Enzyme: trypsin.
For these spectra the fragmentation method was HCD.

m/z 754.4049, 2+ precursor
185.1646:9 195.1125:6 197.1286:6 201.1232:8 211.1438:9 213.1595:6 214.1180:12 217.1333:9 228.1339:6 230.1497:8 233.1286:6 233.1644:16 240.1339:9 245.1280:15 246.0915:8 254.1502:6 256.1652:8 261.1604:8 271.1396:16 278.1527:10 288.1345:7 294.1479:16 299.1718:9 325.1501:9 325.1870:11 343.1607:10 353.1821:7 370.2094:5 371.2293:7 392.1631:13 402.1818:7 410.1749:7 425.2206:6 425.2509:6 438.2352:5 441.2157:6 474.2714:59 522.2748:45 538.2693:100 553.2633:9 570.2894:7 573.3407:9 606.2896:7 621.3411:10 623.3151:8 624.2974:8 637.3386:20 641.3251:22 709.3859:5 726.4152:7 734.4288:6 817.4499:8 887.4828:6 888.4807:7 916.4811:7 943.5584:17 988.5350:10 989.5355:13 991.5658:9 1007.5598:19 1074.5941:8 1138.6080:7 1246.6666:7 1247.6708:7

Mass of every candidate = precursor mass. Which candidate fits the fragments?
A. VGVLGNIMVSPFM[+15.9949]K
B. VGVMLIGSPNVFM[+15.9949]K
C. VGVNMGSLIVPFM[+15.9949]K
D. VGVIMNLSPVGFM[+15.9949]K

The answer is C.

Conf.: probable
Could also be: VGVNM[+15.9949]GSLIVPFMK - outside chance
Fragment matches (first sequence):
294.1479,y2+
441.2157,y3+
538.2693,y4+
637.3386,y5+
1007.5598,y9+
1138.6080,y10+
256.1652,b3+
370.2094,b4+
230.1497,y2-CH4SO+
474.2714,y4-CH4SO+
573.3407,y5-CH4SO+
943.5584,y9-CH4SO+
353.1821,b4-NH3+
271.1396,int GVN
371.2293,int GSLI
392.1631,int PFM[+15.9949]
402.1818,int GVNM